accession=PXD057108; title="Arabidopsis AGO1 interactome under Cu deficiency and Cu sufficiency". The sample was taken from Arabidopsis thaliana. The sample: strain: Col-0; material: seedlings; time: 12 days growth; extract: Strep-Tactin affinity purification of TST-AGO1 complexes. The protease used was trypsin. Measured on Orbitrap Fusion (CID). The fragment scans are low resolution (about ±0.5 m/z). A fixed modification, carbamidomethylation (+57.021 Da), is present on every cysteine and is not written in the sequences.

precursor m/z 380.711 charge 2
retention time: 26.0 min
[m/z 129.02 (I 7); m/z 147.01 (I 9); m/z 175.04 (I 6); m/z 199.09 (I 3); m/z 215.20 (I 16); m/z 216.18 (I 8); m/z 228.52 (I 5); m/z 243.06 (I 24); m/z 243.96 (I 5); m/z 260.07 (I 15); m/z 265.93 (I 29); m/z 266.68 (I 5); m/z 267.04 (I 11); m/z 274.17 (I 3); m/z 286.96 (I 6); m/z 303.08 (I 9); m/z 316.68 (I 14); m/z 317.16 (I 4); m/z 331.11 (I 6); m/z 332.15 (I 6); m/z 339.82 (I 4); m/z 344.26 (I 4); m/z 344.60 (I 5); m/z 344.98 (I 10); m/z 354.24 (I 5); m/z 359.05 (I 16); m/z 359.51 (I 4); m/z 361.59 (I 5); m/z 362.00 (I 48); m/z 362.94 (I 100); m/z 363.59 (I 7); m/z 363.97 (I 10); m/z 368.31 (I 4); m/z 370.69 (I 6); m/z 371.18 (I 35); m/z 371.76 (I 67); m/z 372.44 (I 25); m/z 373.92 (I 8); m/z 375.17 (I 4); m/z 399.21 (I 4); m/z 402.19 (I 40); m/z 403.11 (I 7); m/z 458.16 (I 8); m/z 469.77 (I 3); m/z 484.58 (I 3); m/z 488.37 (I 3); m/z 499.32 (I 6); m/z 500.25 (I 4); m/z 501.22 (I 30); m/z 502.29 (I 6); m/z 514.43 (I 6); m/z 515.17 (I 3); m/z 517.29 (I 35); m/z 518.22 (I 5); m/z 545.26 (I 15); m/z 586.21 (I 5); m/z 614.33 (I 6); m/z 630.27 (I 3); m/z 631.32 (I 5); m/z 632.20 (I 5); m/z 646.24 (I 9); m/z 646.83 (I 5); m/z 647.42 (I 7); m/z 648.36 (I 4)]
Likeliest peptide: AGMVVQR [0.98]
Molecular formula: C31H57N11O9S
Calculated mass: 759.4061 Da
Explained intensity: 30%
Bonds covered: 5 of 6
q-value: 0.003
Protein match: Mitochondrial outer membrane protein porin 4 (VDAC4, Q9FKM2)
Precursor neutral mass: 759.407 Da
Matched peaks: {"b(2)": 129.02, "y(1)": 175.04, "b(3)": 260.07, "y(2)": 303.08, "y(5)(2+)": 316.68, "b(4)": 359.05, "precursor-H2O(2+)": 371.76, "y(3)": 402.19, "y(3) isotope": 403.11, "b(5)": 458.16, "y(4)": 501.22, "y(4) isotope": 502.29, "b(6)": 586.21, "y(5)": 632.20}